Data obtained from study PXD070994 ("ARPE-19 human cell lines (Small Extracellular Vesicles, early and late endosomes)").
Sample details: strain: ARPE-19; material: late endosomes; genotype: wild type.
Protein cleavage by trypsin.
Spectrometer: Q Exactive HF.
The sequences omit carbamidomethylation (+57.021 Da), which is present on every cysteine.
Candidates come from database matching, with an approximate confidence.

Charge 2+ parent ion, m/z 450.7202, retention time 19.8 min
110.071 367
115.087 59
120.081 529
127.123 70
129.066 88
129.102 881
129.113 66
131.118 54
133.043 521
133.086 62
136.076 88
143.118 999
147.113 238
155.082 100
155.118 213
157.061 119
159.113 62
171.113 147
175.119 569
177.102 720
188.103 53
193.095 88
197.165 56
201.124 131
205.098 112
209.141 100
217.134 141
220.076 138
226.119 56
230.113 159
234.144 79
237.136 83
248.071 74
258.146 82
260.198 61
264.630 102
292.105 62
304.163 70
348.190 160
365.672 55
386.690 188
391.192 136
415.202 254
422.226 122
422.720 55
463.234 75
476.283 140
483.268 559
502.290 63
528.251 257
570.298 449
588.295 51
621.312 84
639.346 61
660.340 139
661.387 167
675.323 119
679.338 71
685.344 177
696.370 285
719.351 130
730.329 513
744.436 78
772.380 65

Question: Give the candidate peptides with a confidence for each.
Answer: AGPFHSER
Probability correct: 99%
Also possible: none

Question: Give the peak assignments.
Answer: Imm-H = 110.071, Imm-F = 120.081, b2 = 129.066, Imm-R = 129.113, y1 = 175.119, b3 = 226.119, y4++ = 264.630, y2 = 304.163, y6++ = 386.690, y3 = 391.192, y7++ = 415.202, y4 = 528.251, y5 = 675.323, y6 = 772.380

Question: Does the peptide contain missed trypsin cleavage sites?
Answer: Zero.

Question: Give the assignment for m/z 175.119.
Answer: You are looking at y1 at m/z 175.119, which corresponds to the last residue (R), charge 1+.